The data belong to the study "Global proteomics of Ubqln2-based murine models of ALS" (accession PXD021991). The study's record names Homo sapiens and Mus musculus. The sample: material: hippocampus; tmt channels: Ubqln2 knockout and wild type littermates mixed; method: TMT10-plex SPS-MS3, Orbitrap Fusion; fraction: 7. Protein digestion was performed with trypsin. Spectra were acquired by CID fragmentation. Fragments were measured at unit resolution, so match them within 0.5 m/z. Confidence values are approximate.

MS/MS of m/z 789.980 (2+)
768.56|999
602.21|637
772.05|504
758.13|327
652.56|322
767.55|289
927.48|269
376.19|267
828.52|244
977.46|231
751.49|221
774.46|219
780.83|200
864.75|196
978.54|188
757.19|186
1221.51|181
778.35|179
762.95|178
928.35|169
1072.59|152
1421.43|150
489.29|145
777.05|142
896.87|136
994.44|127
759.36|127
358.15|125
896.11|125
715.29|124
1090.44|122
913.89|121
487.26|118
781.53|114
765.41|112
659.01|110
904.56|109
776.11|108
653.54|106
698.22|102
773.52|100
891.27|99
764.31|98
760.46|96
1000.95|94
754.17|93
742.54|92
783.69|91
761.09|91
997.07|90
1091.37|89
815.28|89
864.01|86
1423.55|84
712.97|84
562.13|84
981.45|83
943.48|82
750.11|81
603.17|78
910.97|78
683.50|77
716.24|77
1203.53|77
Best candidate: (+229.16)-QEDIIVYLK(+229.16)
Probability: 0.99
Matched intensity: 39% | Protein's organism: Mus musculus | Precursor neutral mass: 1577.945 Da | Order not shown by the fragments: none
Identified fragments:
358.15	b1
376.19	y1
487.26	b2
489.29	y2
602.21	b3
603.17	b3 M+1
652.56	y3
653.54	y3 M+1
698.22	b4-NH3
715.29	b4
751.49	y4
780.83	precursor-H2O 2+
828.52	b5
864.75	y5
927.48	b6
928.35	b6 M+1
977.46	y6
1072.59	b7-H2O
1090.44	b7
1091.37	b7 M+1
1221.51	y8